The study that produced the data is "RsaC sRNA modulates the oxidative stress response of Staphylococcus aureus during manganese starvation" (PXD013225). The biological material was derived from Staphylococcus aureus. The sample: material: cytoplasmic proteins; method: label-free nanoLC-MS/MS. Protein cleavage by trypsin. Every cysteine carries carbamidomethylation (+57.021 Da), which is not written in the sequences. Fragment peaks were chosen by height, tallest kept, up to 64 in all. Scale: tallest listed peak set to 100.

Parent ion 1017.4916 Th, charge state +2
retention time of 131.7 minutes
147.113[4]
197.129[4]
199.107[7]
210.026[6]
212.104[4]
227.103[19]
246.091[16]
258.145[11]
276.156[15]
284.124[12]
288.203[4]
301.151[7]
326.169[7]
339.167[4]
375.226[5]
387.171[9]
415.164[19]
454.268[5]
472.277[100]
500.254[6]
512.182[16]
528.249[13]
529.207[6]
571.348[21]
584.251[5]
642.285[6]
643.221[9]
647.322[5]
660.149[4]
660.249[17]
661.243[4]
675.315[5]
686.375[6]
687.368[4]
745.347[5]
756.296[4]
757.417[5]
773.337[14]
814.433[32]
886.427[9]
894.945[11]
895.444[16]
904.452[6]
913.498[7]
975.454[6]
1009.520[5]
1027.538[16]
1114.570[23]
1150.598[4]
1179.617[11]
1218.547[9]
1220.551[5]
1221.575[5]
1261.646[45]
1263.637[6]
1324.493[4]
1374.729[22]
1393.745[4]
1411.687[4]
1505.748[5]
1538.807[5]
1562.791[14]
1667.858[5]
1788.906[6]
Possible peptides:
1) MNPEGMIFSNVGADVPVEK: 99%
Calculated mass: 2032.9598 Da; Error: +4.3 ppm; Matched intensity: 81%; Bonds covered: 16 of 18; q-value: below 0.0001; Organism: Staphylococcus aureus
Peak identities: 472.277 y4, 1261.646 y12, 814.433 y8, 1114.570 y11, 1374.729 y13, 571.348 y5, 227.103 int PE, 415.164 int PEGM, 660.249 b6, 1027.538 y10, 895.444 y17++ isotope, 246.091 b2, 512.182 b5-NH3, 276.156 y2, 773.337 b7, 1562.791 y15, 528.249 int PEGMI, 284.124 int PEG, 894.945 y17++, 258.145 y2-H2O, 886.427 y17-NH3++, 643.221 b6-NH3, 913.498 y9, 199.107 int PE-CO, 326.169 int PVE, 301.151 int SNV, 1788.906 y17, 529.207 b5, 686.375 y6, 1220.551 b11, 454.268 y4-H2O, 757.417 y7, 375.226 y3, 1009.520 y10-H2O, 675.315 int PEGMIF, 1505.748 y14, 147.113 y1, 212.104 int NP, 756.296 b7-NH3, 197.129 int VP